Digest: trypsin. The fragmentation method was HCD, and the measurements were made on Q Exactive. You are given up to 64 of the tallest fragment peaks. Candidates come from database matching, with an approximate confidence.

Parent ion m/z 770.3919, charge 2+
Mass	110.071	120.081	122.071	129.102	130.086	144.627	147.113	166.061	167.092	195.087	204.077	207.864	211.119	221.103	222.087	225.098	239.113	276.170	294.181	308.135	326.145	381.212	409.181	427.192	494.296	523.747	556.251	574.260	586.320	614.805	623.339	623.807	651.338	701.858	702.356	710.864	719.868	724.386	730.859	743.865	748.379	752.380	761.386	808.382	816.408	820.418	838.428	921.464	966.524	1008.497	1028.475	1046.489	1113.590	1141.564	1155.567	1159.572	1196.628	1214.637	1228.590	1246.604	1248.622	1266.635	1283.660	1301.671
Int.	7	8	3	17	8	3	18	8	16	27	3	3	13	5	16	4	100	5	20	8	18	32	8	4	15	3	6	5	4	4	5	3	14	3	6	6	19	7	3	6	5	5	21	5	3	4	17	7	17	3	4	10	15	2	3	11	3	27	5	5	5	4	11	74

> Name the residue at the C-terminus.
K, that is, lysine.

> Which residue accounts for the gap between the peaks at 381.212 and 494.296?
The spacing comes out at 113.084. That corresponds to leucine or isoleucine (L/I), residue mass 113.084.

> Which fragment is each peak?
147.113: y1
294.181: y2
381.212: y3
494.296: y4
623.339: y5
724.386: y6
838.428: y7
966.524: y8
1113.590: y9
1214.637: y10
1301.671: y11
651.338: y11++
719.868: y12++
239.113: b2
326.145: b3
427.192: b4
574.260: b5
702.356: b6
1046.489: b9
523.747: b9++
1159.572: b10
1246.604: b11
623.807: b11++
129.102: y1-H2O
130.086: y1-NH3
276.170: y2-H2O
820.418: y7-H2O
1196.628: y10-H2O
1283.660: y11-H2O
710.864: y12-H2O++
221.103: b2-H2O
308.135: b3-H2O
409.181: b4-H2O
556.251: b5-H2O
1028.475: b9-H2O
1141.564: b10-H2O
1228.590: b11-H2O
614.805: b11-H2O++
211.119: a2
761.386: precursor-H2O++
225.098: int HS
110.071: immonium H
120.081: immonium F

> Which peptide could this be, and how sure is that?
1. THSTFKNTEISFK (99%)

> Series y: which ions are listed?
y1, y2, y3, y4, y5, y6, y7, y8, y9, y10, y11 and y12.

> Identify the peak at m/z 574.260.
The identity of the m/z 574.260 peak is b5: the first 5 residues (THSTF), charge 1+.

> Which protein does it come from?
Fatty acid-binding protein, heart (FABP3, P05413), residues 54 to 66.